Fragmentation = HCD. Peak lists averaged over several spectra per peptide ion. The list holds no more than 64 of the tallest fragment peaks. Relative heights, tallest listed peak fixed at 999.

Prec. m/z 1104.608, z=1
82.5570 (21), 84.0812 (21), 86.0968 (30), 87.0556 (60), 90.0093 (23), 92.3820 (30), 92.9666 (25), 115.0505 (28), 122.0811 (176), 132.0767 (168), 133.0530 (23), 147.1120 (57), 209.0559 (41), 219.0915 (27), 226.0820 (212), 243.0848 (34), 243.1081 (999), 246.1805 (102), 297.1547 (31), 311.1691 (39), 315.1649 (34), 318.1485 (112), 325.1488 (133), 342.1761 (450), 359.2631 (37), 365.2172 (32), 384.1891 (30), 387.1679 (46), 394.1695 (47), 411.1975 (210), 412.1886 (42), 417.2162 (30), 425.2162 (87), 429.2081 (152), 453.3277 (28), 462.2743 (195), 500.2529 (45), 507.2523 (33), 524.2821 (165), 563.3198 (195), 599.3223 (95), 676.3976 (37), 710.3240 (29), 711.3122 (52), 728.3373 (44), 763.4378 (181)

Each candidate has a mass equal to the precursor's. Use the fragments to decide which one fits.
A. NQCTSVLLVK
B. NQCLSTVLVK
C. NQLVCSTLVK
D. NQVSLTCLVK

The answer is D. Count the b and y ions that match: 4 for A, 4 for B, 4 for C and 10 for D.

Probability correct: 0.99
Assignments: {"imm K-NH3": 84.0812, "imm L/I": 86.0968, "a1": 87.0556, "y1": 147.1120, "b2": 243.1081, "y2": 246.1805, "int(QVS-H2O)": 297.1547, "int(QVS)": 315.1649, "int(LTC)": 318.1485, "b3": 342.1761, "y3": 359.2631, "int(TCLV)": 417.2162, "b4": 429.2081, "y4": 462.2743, "b5-H2O": 524.2821, "y5": 563.3198, "y6": 676.3976, "b7-H2O": 728.3373, "y7": 763.4378}